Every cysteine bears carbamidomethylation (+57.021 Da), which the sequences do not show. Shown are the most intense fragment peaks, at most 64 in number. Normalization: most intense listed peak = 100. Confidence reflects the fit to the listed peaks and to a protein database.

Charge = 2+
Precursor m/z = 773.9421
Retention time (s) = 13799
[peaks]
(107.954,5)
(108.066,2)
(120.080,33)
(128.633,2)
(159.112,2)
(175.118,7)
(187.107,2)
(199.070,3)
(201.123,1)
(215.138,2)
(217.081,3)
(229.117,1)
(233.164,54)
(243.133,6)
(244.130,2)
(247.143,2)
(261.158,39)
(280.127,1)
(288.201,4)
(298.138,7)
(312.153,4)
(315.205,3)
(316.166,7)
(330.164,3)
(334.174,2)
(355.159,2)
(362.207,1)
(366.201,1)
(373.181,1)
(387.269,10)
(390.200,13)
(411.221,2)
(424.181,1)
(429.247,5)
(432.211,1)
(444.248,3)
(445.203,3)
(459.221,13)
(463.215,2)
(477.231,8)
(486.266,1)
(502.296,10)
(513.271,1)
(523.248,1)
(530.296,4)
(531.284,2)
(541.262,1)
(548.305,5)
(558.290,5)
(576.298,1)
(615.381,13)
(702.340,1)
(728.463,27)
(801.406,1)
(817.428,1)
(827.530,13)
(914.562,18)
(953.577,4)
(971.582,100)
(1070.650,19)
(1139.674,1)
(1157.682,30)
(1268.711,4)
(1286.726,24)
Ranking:
* FLESVGSVLLDVLR (99%)
Molecular formula: C71H119N17O21
Monoisotopic mass: 1545.8766 Da
Error: -4.5 ppm
Bond coverage: 12 of 13
Precursor neutral mass: 1545.870 Da
Stretches of unproven order: F1-L2
Peaks accounted for: imm F (120.080), SV-CO internal (159.112), y1+ (175.118), SV internal (187.107), ES-H2O internal (199.070), LD-CO internal (201.123), LE-CO internal (215.138), ES internal (217.081), LD internal (229.117), a2+ (233.164), LE internal (243.133), SVG internal (244.130), b2+ (261.158), y2+ (288.201), LES-H2O internal (312.153), LES internal (330.164), a3+ (362.207), y3+ (387.269), b3+ (390.200), b4-H2O+ (459.221), b4+ (477.231), y4+ (502.296), a5+ (548.305), b5-H2O+ (558.290), b5+ (576.298), y5+ (615.381), b7-H2O+ (702.340), y6+ (728.463), b8-H2O+ (801.406), y7+ (827.530), y8+ (914.562), y9-H2O+ (953.577), y9+ (971.582), y10+ (1070.650), y11-H2O+ (1139.674), y11+ (1157.682), y12-H2O+ (1268.711), y12+ (1286.726)

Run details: Digestion of the proteins employed trypsin. Fragment spectra were generated by HCD and measured on Q Exactive.